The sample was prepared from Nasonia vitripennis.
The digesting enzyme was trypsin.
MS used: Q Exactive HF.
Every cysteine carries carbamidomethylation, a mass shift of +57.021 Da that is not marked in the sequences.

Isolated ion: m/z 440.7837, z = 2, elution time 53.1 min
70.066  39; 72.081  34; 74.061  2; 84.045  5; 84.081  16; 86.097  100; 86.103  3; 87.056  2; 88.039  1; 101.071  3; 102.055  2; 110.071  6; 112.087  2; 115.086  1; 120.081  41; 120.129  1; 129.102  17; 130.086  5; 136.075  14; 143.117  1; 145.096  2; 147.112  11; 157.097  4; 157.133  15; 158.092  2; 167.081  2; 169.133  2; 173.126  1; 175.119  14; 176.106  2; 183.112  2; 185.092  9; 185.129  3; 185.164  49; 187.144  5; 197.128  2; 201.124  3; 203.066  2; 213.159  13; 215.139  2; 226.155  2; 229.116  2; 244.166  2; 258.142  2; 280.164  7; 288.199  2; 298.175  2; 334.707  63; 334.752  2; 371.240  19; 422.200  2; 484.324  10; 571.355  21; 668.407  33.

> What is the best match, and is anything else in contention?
{"VLPSLPVR": "98%"}

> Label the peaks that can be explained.
70.066 imm. P
72.081 imm. V
86.097 imm. L/I
112.087 imm. R-17
157.097 internal PS-28
158.092 y1-17
167.081 internal PS-18
169.133 internal PV-28
173.126 internal SL-28
175.119 y1
183.112 internal SL-18
185.092 internal PS
185.164 a2
197.128 internal PV
201.124 internal SL
213.159 b2
280.164 internal LPS-18
298.175 internal LPS
334.707 y6^2+
371.240 y3
484.324 y4
571.355 y5
668.407 y6

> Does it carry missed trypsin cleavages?
None present.